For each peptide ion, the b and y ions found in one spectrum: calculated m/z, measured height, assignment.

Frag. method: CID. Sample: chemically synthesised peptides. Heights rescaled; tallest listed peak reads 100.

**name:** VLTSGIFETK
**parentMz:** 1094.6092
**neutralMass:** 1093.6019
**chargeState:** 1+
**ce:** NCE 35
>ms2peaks
314.207	2 [b3]
377.203	9 [y3]
401.239	2 [b4]
458.261	11 [b5]
524.271	96 [y4]
571.345	20 [b6]
637.356	16 [y5]
694.377	43 [y6]
718.413	25 [b7]
781.409	68 [y7]
847.456	36 [b8]
882.457	100 [y8]
948.504	19 [b9]
995.541	10 [y9]
//

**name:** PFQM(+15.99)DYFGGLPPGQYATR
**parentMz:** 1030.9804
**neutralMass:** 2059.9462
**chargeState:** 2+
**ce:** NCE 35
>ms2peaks
347.204	1 [y3]
373.187	1 [b3]
510.267	2 [y4]
520.222	1 [b4]
530.283	1 [y10^2]
632.328	1 [y12^2]
635.249	5 [b5]
638.326	1 [y5]
695.347	2 [y6]
771.373	1 [y14^2]
792.400	5 [y7]
798.313	4 [b6]
889.453	100 [y8]
908.920	1 [y16^2]
945.381	5 [b7]
982.454	1 [y17^2]
1002.403	6 [b8]
1002.537	6 [y9]
1059.424	5 [b9]
1059.558	5 [y10]
1116.580	10 [y11]
1172.508	38 [b10]
1263.648	6 [y12]
1269.561	2 [b11]
1366.614	1 [b12]
1423.635	1 [b13]
1426.711	5 [y13]
1541.738	1 [y14]
1551.694	1 [b14]
1688.774	1 [y15]
1714.757	1 [b15]
1785.794	1 [b16]
1816.832	1 [y16]
1886.842	1 [b17]
//

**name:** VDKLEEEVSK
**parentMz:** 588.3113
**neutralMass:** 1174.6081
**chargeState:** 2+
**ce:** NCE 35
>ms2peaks
215.103	2 [b2]
234.145	9 [y2]
296.153	1 [y5^2]
333.213	8 [y3]
343.198	6 [b3]
417.216	1 [y7^2]
422.208	1 [b7^2]
456.282	22 [b4]
462.256	15 [y4]
471.743	1 [b8^2]
481.264	100 [y8^2]
515.259	1 [b9^2]
538.777	25 [y9^2]
585.324	1 [b5]
591.298	2 [y5]
714.367	10 [b6]
720.341	65 [y6]
833.425	73 [y7]
843.409	7 [b7]
942.478	9 [b8]
961.520	9 [y8]
1029.510	6 [b9]
1076.547	3 [y9]
//

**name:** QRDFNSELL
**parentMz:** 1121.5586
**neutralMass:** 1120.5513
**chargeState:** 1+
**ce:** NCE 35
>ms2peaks
400.194	17 [b3]
461.261	1 [y4]
547.262	6 [b4]
575.304	5 [y5]
661.305	12 [b5]
722.372	1 [y6]
748.337	13 [b6]
837.399	1 [y7]
877.380	100 [b7]
990.464	85 [b8]
993.500	7 [y8]
//

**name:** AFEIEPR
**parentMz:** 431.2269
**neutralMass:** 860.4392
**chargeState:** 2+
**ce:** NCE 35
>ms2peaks
175.119	1 [y1]
219.113	40 [b2]
257.653	1 [y4^2]
272.172	16 [y2]
322.174	7 [y5^2]
348.155	27 [b3]
395.708	9 [y6^2]
401.214	26 [y3]
461.239	10 [b4]
514.298	48 [y4]
590.282	9 [b5]
643.341	100 [y5]
687.335	1 [b6]
790.409	1 [y6]
//

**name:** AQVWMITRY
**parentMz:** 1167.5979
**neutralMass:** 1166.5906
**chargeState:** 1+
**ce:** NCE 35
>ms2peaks
338.182	1 [y2]
439.230	8 [y3]
485.251	31 [b4]
552.314	8 [y4]
616.291	41 [b5]
683.354	12 [y5]
729.375	25 [b6]
830.423	11 [b7]
869.434	16 [y6]
968.502	21 [y7]
986.524	100 [b8]
1096.561	3 [y8]
//

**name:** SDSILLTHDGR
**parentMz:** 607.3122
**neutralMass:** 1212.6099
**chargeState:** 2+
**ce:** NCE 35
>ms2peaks
175.119	1 [y1]
203.066	4 [b2]
232.140	34 [y2]
290.098	10 [b3]
293.141	2 [y5^2]
347.167	11 [y3]
349.683	3 [y6^2]
403.182	11 [b4]
406.225	15 [y7^2]
434.232	1 [b8^2]
462.767	13 [y8^2]
484.226	39 [y4]
491.746	1 [b9^2]
506.283	70 [y9^2]
516.266	18 [b5]
563.796	4 [y10^2]
585.274	96 [y5]
629.350	6 [b6]
698.358	100 [y6]
730.398	5 [b7]
811.442	81 [y7]
867.457	6 [b8]
924.526	5 [y8]
982.484	59 [b9]
1011.558	3 [y9]
1039.505	2 [b10]
//